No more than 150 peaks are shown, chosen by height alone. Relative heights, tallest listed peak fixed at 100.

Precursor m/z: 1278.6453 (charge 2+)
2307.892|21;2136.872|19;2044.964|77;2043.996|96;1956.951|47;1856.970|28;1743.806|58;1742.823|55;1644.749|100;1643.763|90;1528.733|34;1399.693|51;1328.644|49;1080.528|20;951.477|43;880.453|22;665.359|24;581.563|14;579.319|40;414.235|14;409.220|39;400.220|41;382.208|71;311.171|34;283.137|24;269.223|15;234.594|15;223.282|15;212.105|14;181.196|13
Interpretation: AVASAISTLVDEATFEATAEGISFR
Certainty: very strong
Theoretical neutral mass: 2555.2755 Da; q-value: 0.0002; Protein: DNA polymerase sliding clamp (pcn, A0A060HU81); Residues: 15-39; Species: Nitrososphaera viennensis; Precursor neutral mass: 2555.276 Da
Peaks accounted for: 311.171 -> b4-H2O; 382.208 -> b5-H2O; 400.220 -> b5; 409.220 -> y3; 579.319 -> y5; 880.453 -> y8; 951.477 -> y9; 1080.528 -> y10; 1328.644 -> y12; 1399.693 -> y13; 1528.733 -> y14; 1643.763 -> y15; 1742.823 -> y16; 1956.951 -> y18; 2043.996 -> y19

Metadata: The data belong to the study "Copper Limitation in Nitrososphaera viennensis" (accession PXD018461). Source species: Nitrososphaera viennensis EN76. Experimental condition: strain: EN76; material: cells; treatment: copper limitation (TETA chelator); time: 13 days; extract: TRIzol protein extract. Protease used: trypsin. Acquisition instrument: Q Exactive Plus. Fragments with a clear isotope pattern were recalculated as singly charged ions.